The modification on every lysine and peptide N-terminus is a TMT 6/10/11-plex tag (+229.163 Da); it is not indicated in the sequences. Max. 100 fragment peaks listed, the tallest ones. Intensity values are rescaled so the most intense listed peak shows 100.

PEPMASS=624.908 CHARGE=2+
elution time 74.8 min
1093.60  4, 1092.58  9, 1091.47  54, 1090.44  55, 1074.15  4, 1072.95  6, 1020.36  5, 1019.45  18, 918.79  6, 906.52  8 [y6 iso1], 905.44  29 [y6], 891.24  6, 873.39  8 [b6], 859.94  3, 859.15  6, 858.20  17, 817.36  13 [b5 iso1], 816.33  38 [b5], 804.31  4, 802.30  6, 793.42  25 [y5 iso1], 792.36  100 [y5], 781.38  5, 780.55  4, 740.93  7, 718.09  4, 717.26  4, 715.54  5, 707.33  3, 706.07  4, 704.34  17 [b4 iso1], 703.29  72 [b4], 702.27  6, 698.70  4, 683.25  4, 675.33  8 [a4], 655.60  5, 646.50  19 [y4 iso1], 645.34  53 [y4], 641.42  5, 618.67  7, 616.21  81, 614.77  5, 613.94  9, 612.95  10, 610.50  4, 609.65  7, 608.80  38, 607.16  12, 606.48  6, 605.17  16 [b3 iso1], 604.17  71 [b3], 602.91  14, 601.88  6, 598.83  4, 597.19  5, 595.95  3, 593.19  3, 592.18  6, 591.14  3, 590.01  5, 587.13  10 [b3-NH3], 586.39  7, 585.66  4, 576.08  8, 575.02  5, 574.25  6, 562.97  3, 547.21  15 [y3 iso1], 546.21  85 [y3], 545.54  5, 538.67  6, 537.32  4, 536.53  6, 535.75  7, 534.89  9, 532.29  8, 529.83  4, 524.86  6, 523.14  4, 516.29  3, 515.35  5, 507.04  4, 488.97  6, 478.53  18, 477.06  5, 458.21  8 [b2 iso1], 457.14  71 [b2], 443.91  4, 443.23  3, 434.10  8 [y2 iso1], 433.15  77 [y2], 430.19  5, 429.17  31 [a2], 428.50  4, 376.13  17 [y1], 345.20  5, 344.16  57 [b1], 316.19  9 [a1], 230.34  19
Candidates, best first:
1) NIFVIGK (firm, 99%)
Molecular formula: C54[13C]8H103N11[15N]2O13; Share of listed intensity explained: 57%; Bonds covered: 6 of 6; Source protein: Small ribosomal subunit protein eS4, X isoform (RPS4X, P62701); Protein positions: 224-230; Taxon: Homo sapiens; Cleavage: one end was not made by the enzyme; Order not fixed by the main ion series: none

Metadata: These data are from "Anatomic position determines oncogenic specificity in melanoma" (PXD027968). This one is from Homo sapiens. Sample details: strain: WM3918; material: melanoma cells; genotype: CRKL overexpression; extract: anti-V5 immunoprecipitation; multiplexed groups: V5-tagged CRKL bait (6 replicates) and untagged CRKL control (5 replicates). The digesting enzyme was trypsin. Instrument = Orbitrap Fusion Lumos; fragmentation = CID. Low-resolution MS/MS; allow 0.5 m/z on fragment masses.